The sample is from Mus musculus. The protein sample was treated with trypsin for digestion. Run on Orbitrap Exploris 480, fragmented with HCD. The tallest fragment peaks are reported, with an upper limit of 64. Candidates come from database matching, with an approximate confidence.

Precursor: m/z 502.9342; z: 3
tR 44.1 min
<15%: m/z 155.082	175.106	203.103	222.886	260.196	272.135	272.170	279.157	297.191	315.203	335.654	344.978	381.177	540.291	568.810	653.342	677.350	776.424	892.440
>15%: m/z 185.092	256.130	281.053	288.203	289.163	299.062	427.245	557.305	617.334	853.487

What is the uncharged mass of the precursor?
1505.781 Da, from (m/z − 1.00728) × 3.

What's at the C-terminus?
R (arginine).

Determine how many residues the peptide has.
Length: 15 residues.

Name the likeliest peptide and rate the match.
TTAPGPEPAKPGDLR
Confidence in the match: near certain, 99%

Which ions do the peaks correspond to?
155.082 (int PG) | 175.106 (a_2) | 185.092 (b_2-H2O) | 203.103 (b_2) | 256.130 (b_3-H2O) | 279.157 (y_5++) | 288.203 (y_2) | 297.191 (int PAK) | 381.177 (int PGPE) | 427.245 (y_8++) | 540.291 (y_10++) | 557.305 (y_5) | 568.810 (y_11++) | 617.334 (y_12++) | 853.487 (y_8)

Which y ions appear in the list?
y2, y5, y8, y10, y11 and y12.

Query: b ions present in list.
b2.